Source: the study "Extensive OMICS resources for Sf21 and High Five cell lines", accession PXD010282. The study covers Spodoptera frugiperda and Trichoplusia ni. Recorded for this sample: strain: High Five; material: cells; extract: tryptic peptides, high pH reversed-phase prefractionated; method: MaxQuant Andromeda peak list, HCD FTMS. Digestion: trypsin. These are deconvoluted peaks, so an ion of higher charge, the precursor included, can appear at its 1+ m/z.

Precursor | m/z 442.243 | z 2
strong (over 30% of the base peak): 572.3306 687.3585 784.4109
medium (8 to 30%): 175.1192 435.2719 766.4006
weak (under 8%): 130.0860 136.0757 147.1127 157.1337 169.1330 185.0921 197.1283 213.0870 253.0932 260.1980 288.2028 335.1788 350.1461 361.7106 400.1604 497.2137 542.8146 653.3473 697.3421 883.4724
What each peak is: {"y1": 175.1192, "y2": 288.2028, "y3": 435.2719, "y4": 572.3306, "y5": 687.3585, "y6": 784.4109, "b2": 197.1283, "y5-H2O^2": 335.1788, "y6-H2O": 766.4006, "a2": 169.1330, "int. PD-CO": 185.0921, "int. PD": 213.0870, "int. DH": 253.0932, "int. PDH": 350.1461, "int. DHF": 400.1604, "int. PDHF": 497.2137}
Top candidate: VPDHFIR
Probability: 0.99
Mods: none
Calculated monoisotopic mass: 882.4712 Da
Share of listed intensity explained: 93%
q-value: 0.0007
Source protein: Uncharacterized protein LOC113505025 (LOC113505025, A0A7E5WRU3)
Residues: 54-60